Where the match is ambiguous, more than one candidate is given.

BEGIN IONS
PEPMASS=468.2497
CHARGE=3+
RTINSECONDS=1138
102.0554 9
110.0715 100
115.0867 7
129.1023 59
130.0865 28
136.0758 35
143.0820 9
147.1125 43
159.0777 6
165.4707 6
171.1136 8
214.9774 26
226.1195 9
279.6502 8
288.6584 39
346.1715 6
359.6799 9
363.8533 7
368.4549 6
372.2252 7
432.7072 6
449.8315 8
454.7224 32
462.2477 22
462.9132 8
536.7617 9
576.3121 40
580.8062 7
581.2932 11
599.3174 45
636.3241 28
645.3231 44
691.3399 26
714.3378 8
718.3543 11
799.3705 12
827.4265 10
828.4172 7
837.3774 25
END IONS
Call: IERAELDGSERK (secure)
Theoretical neutral mass: 1401.7212 Da; Error: +4.3 ppm; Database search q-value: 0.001; Precursor neutral mass: 1401.727 Da
Assigned peaks:
147.1125 y1
576.3121 y5
288.6584 y5++
691.3399 y6
346.1715 y6++
580.8062 y10++
645.3231 y11++
599.3174 b5
827.4265 b7
129.1023 y1-H2O
130.0865 y1-NH3
279.6502 y5-H2O++
636.3241 y11-H2O++
462.2477 p-H2O+++
102.0554 imm(E)

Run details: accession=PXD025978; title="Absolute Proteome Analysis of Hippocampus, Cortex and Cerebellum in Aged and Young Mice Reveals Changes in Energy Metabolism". Material from Mus musculus was analysed. Sample conditions: strain: C57BL/10J; extract: SDS lysate, MED FASP LysC and trypsin digest. The protease used was trypsin. Acquired on Q Exactive HF with HCD.